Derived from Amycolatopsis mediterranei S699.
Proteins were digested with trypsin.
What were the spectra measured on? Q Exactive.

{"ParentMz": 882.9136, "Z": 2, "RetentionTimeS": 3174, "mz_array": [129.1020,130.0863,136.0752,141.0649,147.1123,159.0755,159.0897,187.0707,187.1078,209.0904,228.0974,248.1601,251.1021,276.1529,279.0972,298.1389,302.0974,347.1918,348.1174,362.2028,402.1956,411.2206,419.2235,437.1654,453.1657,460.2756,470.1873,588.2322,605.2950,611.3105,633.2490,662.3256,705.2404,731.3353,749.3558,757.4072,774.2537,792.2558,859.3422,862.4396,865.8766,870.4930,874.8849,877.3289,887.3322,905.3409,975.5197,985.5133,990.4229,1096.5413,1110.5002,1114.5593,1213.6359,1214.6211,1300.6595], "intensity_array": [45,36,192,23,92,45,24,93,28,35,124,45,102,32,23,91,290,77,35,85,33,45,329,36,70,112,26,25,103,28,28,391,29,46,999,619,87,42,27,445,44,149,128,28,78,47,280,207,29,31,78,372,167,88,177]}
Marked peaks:
147.1123 y1
276.1529 y2
347.1918 y3
460.2756 y4
757.4072 y7
870.4930 y8
985.5133 y9
1114.5593 y10
1213.6359 y11
1300.6595 y12
187.0707 b2
302.0974 b3
129.1020 y1-H2O
130.0863 y1-NH3
1096.5413 y10-H2O
633.2490 b6-H2O
159.0755 a2
298.1389 internal PAE
411.2206 internal IPAE
136.0752 immonium Y
Hits: {"GEDYSVEDIPAELAEK": 0.99}
Modifications: none
Mass error: +1.4 ppm
Backbone bonds with an ion: 12 of 15
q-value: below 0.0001
Protein match: Elongation factor G (fusA, A0A9R0NRC4)
Precursor neutral mass: 1763.813 Da
Order taken from the database: G1-E2, P10-E12